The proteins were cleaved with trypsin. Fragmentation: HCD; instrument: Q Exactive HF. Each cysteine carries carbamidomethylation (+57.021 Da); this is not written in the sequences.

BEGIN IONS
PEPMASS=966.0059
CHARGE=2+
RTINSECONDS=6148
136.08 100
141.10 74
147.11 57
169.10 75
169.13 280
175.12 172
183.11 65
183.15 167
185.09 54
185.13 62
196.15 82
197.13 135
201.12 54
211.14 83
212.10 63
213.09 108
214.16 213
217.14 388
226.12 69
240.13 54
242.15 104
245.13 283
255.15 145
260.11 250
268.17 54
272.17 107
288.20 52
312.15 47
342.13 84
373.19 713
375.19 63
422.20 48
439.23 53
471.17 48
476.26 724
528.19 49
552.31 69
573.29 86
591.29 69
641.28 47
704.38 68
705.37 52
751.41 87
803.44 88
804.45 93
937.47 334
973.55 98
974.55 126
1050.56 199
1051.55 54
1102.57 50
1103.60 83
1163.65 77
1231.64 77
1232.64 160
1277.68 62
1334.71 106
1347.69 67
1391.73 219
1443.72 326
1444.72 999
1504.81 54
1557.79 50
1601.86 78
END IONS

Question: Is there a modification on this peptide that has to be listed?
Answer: Modifications to report: none.

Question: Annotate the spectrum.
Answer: y1 (175.12), y6 (751.41), y8 (937.47), y9 (1050.56), y10 (1163.65), y11 (1277.68), y12 (1334.71), y13 (1391.73), y14 (1504.81), y15 (1601.86), b2 (201.12), b14 (1444.72), b2-H2O (183.11), b3-H2O (312.15), internal PLG (268.17), internal PLGGN (439.23), internal PLGGNL (552.31), immonium Y (136.08)

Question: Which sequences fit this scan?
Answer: LSEPLGGNLLGEYTQLAR (99%)
Apparently also in the isolation window: LMQIPDEEGIVIDGFPR, charge 2, m/z 964.99; its peaks: b2 (245.13), y2 (272.17), b3 (373.19), y4 (476.26), y5 (591.29), y7 (803.44), y9 (973.55), y11 (1231.64), y13 (1443.72)